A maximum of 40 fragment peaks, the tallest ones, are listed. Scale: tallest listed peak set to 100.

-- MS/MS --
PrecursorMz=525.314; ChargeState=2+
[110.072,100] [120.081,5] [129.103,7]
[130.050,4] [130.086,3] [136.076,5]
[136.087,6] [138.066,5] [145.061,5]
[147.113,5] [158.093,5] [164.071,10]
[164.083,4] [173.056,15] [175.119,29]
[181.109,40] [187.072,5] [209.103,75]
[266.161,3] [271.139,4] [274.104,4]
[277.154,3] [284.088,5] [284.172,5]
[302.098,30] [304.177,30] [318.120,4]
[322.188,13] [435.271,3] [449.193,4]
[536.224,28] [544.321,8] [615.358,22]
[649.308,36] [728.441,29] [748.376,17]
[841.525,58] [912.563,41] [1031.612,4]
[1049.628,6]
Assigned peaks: 175.119 [y1 +R] | 544.321 [y5] | 615.358 [y6 +A] | 728.441 [y7 +L] | 841.525 [y8 +L] | 912.563 [y9 +A] | 209.103 [b2 +HA] | 322.188 [b3 +L] | 435.271 [b4 +L] | 158.093 [y1-NH3] | 304.177 [b3-H2O] | 181.109 [a2] | 1049.628 [p] | 271.139 [int. AAQ] | 110.072 [imm H]
Sequences that fit:
#1 HALLAAQAVR | 0.99
Mods: none
Theoretical neutral mass: 1048.6142 Da
Backbone bonds with an ion: 6 of 9
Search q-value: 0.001
Precursor neutral mass: 1048.613 Da
Stretches of unproven order: A6-V9

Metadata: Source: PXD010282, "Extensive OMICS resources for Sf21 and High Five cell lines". The study's record names Spodoptera frugiperda and Trichoplusia ni. Experimental condition: strain: Sf21; material: cells; extract: tryptic peptides, high pH reversed-phase prefractionated; method: MaxQuant Andromeda peak list, HCD FTMS. The proteins had been digested by trypsin. Peaks come from MaxQuant's processed lists, in which most multiply charged fragments are given as 1+.